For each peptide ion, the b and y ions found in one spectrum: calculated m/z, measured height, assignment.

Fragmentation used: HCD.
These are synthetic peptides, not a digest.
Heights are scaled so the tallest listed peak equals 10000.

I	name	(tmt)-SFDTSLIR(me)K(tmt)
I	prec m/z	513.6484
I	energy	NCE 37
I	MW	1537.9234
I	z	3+
|m/z|Relative intensity|ion|
|---|---|---|
|317.202|1000|b1|
|376.276|6299|y1|
|386.784|300|y4++|
|430.300|300|y5++|
|464.271|600|b2|
|480.824|10000|y6++|
|538.337|700|y7++|
|579.298|5898|b3|
|582.335|800|b8++|
|611.871|1300|y8++|
|680.345|1400|b4|
|767.377|4700|b5|
|880.461|3000|b6|
|993.545|700|b7|
END

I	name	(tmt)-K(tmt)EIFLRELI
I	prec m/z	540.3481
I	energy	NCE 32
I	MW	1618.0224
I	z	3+
|m/z|Relative intensity|ion|
|---|---|---|
|132.102|2419|y1|
|245.186|1774|y2|
|294.218|3386|b1++|
|358.739|10000|b2++|
|415.281|6611|b3++|
|488.815|5161|b4++|
|545.357|4839|b5++|
|790.482|2419|y6|
|903.566|3872|y7|
|1032.609|1936|y8|
END

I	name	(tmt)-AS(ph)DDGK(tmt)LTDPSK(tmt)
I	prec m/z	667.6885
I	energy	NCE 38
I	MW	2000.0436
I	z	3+
|m/z|Relative intensity|ion|
|---|---|---|
|280.684|100|y3++|
|301.207|700|b1|
|376.276|1100|y1|
|463.308|400|y2|
|468.206|200|b2|
|556.773|400|b6++|
|560.361|10000|y3|
|583.233|400|b3|
|613.315|300|b7++|
|623.892|200|y7++|
|652.403|2600|y8++|
|675.387|400|y4|
|698.260|500|b4|
|709.916|800|y9++|
|721.352|2000|b9++|
|767.430|300|y10++|
|776.435|300|y5|
|889.519|200|y6|
END

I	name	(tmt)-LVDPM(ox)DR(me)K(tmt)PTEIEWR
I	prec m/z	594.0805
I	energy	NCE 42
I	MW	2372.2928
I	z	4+
|m/z|Relative intensity|ion|
|---|---|---|
|175.119|2100|y1|
|343.254|1899|b1|
|361.198|4700|y2|
|442.323|1300|b2|
|465.738|100|y7++|
|486.619|1200|y9+++|
|490.241|200|y3|
|524.961|200|y10+++|
|557.350|10000|b3|
|590.999|300|b11+++|
|603.325|600|y4|
|606.324|800|y12+++|
|644.367|800|y8++|
|654.402|100|b4|
|671.708|100|b13+++|
|732.367|300|y5|
|833.415|300|y6|
|930.468|1200|y7|
END

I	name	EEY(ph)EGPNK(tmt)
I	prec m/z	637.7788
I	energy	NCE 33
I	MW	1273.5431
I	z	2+
|m/z|Relative intensity|ion|
|---|---|---|
|259.092|1400|b2|
|322.700|1700|y4++|
|376.276|3101|y1|
|490.319|1300|y2|
|502.122|1000|b3|
|587.371|8198|y3|
|644.393|10000|y4|
|773.435|2200|y5|
|1016.465|1000|y6|
END

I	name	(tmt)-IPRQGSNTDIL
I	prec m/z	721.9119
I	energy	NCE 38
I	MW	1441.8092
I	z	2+
|m/z|Relative intensity|ion|
|---|---|---|
|132.102|100|y1|
|245.186|200|y2|
|343.254|1899|b1|
|491.785|300|b7++|
|542.309|200|b8++|
|599.823|10000|b9++|
|656.365|600|b10++|
|1100.569|1000|y10|
|1198.638|400|b9|
END

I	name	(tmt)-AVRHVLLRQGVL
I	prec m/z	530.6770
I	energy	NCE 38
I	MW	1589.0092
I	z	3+
|m/z|Relative intensity|ion|
|---|---|---|
|132.102|4888|y1|
|231.170|1333|y2|
|278.692|10000|b3++|
|288.192|222|y3|
|301.207|2222|b1|
|347.222|2222|b4++|
|396.756|2444|b5++|
|400.276|3555|b2|
|416.250|444|y4|
|453.298|4888|b6++|
|509.840|3999|b7++|
|517.827|3555|y9++|
|556.377|2888|b3|
|572.352|2222|y5|
|587.890|3333|b8++|
|595.878|444|y10++|
|645.412|889|y11++|
|680.430|444|b10++|
|685.436|6221|y6|
|798.520|9556|y7|
|897.588|5332|y8|
|1034.647|4443|y9|
END